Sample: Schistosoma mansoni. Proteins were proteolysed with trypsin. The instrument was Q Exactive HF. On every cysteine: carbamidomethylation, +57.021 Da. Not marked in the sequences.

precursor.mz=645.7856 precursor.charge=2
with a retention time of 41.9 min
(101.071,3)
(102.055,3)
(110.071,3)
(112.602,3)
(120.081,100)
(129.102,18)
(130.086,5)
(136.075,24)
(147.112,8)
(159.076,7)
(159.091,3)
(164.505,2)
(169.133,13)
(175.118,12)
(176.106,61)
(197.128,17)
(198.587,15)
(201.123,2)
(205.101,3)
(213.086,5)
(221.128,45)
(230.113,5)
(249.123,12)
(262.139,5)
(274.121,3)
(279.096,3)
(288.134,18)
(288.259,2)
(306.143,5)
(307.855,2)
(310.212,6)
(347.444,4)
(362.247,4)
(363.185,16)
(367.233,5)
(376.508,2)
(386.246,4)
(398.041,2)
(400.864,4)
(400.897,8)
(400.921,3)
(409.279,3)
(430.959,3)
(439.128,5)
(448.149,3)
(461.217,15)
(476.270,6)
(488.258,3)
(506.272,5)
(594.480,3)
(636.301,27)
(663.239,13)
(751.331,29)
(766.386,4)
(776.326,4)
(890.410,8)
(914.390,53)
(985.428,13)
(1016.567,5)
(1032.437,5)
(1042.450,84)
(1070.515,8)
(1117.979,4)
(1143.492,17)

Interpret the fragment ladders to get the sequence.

The neutral mass calculated from the precursor m/z 645.7856 and charge 2+ is 1289.557 Da.

y series, read from the C-terminus, beginning at water plus a proton (19.018):
y1 147.112: +128.094 = K
y2 262.139: +115.027 = D
y3 363.185: +101.046 = T
y4 476.270: +113.085 = L/I
y5 636.301: +160.031 = C(+57.02)
y6 751.331: +115.030 = D
y7 914.390: +163.059 = Y
y8 985.428: +71.038 = A
y9 1042.450: +57.022 = G
y10 1143.492: +101.042 = T
Going from the last y ion to the whole peptide (MH+): 147.07 = F

b fragments, read from the N-terminus, starting with one proton (1.007):
b2 249.123: +248.116 = a gap, perhaps F + T
b3 306.143: +57.020 = G

Record: peptide FTGAYDCLTDK, matched; mass 1289.560 Da, calculated. The mass differences alone cannot distinguish L from I.

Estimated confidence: 0.99
Peaks accounted for: 147.112 (y1), 262.139 (y2), 363.185 (y3), 476.270 (y4), 636.301 (y5), 751.331 (y6), 914.390 (y7), 985.428 (y8), 1042.450 (y9), 1143.492 (y10), 249.123 (b2), 306.143 (b3), 129.102 (y1-18), 130.086 (y1-17), 288.134 (b3-18), 221.128 (a2), 159.076 (internal TG), 230.113 (internal TGA), 274.121 (internal CL), 279.096 (internal YD), 439.128 (internal YDC), 120.081 (imm. F), 136.075 (imm. Y)